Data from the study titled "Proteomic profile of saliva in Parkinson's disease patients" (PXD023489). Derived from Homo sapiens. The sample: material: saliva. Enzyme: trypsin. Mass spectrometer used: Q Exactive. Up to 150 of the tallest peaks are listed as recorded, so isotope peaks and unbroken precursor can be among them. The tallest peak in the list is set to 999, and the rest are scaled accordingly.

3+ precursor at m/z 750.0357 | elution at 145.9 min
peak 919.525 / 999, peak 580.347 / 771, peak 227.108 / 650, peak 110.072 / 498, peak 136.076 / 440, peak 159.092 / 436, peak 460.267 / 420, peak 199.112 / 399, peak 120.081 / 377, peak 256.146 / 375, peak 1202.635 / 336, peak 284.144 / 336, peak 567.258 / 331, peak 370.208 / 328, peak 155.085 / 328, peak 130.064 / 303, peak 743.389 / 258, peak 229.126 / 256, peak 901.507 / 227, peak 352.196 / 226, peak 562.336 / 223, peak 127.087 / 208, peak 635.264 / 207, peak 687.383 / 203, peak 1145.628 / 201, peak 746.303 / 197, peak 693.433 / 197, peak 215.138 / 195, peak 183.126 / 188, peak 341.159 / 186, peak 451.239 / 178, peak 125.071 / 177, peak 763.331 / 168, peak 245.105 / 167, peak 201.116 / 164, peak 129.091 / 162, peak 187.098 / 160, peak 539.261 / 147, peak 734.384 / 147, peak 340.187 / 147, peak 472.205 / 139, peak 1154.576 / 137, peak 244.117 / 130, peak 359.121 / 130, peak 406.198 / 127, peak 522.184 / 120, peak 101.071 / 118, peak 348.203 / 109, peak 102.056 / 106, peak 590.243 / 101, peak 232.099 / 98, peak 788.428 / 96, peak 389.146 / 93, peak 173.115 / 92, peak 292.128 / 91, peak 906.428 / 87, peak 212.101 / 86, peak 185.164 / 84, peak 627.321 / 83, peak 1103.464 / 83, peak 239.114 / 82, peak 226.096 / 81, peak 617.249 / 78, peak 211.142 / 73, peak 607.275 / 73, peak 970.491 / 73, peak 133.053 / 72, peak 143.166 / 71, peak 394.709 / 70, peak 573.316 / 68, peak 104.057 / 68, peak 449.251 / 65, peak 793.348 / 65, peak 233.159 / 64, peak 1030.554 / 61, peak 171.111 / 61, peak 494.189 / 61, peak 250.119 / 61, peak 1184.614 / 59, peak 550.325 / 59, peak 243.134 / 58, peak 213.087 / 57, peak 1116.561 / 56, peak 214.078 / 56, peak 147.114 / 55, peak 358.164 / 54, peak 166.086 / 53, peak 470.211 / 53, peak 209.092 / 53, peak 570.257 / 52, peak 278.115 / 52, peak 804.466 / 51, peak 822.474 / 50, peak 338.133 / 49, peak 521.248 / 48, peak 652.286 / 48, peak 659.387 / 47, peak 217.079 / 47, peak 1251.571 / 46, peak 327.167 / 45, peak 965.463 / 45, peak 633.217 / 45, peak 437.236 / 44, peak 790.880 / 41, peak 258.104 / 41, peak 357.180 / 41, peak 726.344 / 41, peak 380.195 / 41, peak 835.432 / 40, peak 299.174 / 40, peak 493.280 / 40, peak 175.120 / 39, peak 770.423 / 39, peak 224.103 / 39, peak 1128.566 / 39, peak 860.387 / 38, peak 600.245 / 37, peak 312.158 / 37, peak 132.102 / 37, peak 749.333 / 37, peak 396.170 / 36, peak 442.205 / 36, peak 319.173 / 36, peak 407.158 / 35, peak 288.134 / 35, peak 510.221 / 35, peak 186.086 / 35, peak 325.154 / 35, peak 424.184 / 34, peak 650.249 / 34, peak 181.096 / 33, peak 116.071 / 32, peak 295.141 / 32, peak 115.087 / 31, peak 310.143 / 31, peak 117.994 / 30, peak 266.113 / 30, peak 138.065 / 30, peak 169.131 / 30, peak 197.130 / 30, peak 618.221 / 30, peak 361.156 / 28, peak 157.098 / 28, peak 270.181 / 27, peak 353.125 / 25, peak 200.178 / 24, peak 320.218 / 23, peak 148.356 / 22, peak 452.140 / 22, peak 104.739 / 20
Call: LDENYQPWGPEPELPLHTL, almost certain, 99%
Mods: none
Chemical formula: C104H150N24O32
Monoisotopic mass: 2247.0848 Da
Matched intensity: 51%
Protein match: Lactoperoxidase (LPO, P22079)
Protein positions: 478-496
Termini: one end was not made by the enzyme
Stretches of unproven order: L1-E3, P10-E11, P15-L16, H17-T18
Fragment assignments:
* 919.525 = y8
* 580.347 = y5
* 110.072 = imm H
* 136.076 = imm Y
* 159.092 = imm W
* 460.267 = y8++
* 1202.635 = y11
* 567.258 = internal PWGPE
* 370.208 = y3
* 743.389 = y13++
* 901.507 = y8-H2O
* 352.196 = y3-H2O
* 562.336 = y5-H2O
* 635.264 = b5
* 687.383 = internal PELPLH
* 1145.628 = y10
* 746.303 = b6-NH3
* 693.433 = y6
* 215.138 = y2-H2O
* 341.159 = internal PWG
* 763.331 = b6
* 734.384 = y13-H2O++
* 340.187 = internal PEL
* 472.205 = b4
* 359.121 = internal DEN
* 522.184 = internal DENY
* 101.071 = imm Q
* 348.203 = internal PLH
* 102.056 = imm E
* 389.146 = internal ENY-H2O
* 292.128 = internal YQ
* 1103.464 = b9
* 239.114 = internal HT
* 617.249 = b5-H2O
* 607.275 = a5
* 573.316 = y10++
* 449.251 = internal PLHT
* 1030.554 = y9-H2O
* 250.119 = internal NY-CO
* 1184.614 = y11-H2O
* 550.325 = internal PELPL
* 243.134 = internal EL
* 358.164 = b3
* 278.115 = internal NY
* 804.466 = y7-H2O
* 822.474 = y7
* 860.387 = b7
* 132.102 = y1
* 407.158 = internal ENY